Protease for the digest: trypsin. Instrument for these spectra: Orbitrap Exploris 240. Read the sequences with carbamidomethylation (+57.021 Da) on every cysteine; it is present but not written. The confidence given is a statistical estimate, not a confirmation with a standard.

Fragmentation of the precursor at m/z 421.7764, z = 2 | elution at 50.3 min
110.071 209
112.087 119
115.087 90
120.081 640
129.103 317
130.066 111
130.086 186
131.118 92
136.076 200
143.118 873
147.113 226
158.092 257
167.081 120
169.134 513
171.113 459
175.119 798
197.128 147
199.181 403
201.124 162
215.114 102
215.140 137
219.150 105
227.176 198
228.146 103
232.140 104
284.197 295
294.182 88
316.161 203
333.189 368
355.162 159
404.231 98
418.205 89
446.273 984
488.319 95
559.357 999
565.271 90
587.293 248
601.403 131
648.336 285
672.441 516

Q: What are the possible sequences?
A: GLLLITGR
Certainty: secure, 99%
Other candidates: nothing close

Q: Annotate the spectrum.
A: 112.087 R-17 immonium; 143.118 a_2; 158.092 y_1-17; 171.113 b_2; 175.119 y_1; 197.128 int. IT-18; 199.181 int. LL-28; 215.114 y_2-17; 215.140 int. IT; 227.176 int. LL; 232.140 y_2; 284.197 b_3; 316.161 y_3-17; 333.189 y_3; 446.273 y_4; 559.357 y_5; 672.441 y_6

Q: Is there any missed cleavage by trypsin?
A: Zero missed sites.

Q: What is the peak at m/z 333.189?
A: That's y_3 at m/z 333.189, in other words the last 3 residues (TGR), charge 1+.

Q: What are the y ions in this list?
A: y1, y2, y3, y4, y5 and y6.

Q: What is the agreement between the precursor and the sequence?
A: The calculated m/z comes out at 421.7765, for an error of -0.3 ppm.